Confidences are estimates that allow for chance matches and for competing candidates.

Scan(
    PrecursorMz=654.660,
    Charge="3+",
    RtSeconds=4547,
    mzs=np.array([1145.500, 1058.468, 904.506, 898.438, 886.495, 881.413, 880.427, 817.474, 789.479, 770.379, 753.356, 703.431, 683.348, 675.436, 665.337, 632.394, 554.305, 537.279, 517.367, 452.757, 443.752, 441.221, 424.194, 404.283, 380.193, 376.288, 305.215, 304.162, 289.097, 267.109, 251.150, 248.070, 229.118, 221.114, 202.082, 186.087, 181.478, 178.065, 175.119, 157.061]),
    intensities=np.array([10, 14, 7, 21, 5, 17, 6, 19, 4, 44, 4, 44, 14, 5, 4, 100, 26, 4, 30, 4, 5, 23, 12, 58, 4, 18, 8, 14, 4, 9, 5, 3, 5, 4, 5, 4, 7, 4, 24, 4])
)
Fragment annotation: 175.119 [y1 +R]; 304.162 [y2 +E]; 441.221 [y3 +H]; 221.114 [y3 2+]; 554.305 [y4 +L]; 683.348 [y5 +E]; 770.379 [y6 +S]; 898.438 [y7 +Q]; 1058.468 [y8 +C(cam)]; 1145.500 [y9 +S]; 404.283 [b1 +(tmtpro)-V]; 517.367 [b2 +L]; 632.394 [b3 +D]; 703.431 [b4 +A]; 817.474 [b5 +N]; 904.506 [b6 +S]; 424.194 [y3-NH3]; 537.279 [y4-NH3]; 665.337 [y5-H2O]; 753.356 [y6-NH3]; 880.427 [y7-H2O]; 881.413 [y7-NH3]; 886.495 [b6-H2O]; 376.288 [a1]; 675.436 [a4]; 789.479 [a5]; 186.087 [AN internal]; 202.082 [NS internal]; 229.118 [LD internal]; 248.070 [SC(cam) internal]; 251.150 [LH internal]; 267.109 [HE internal]; 289.097 [C(cam)Q internal]; 380.193 [ELH internal]; 305.215 [cleaved tag]
Peptide: (tmtpro)-VLDANSC(cam)QSELHER (prob. 99%)
Mods: a TMTpro tag on the N-terminus and carbamidomethylation on C7 | Monoisotopic mass: 1960.9597 Da | Neutral mass: 1960.958 Da | Stretches of unproven order: none

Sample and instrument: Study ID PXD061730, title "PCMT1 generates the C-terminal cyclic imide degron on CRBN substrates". The study's record names Homo sapiens and Mus musculus. Sample conditions: run type: fraction series; material: hippocampus; tmt channels: wild type and Crbn knockout mice (4 each); fraction: 14. Protein cleavage by trypsin. Setup: Orbitrap Eclipse, HCD.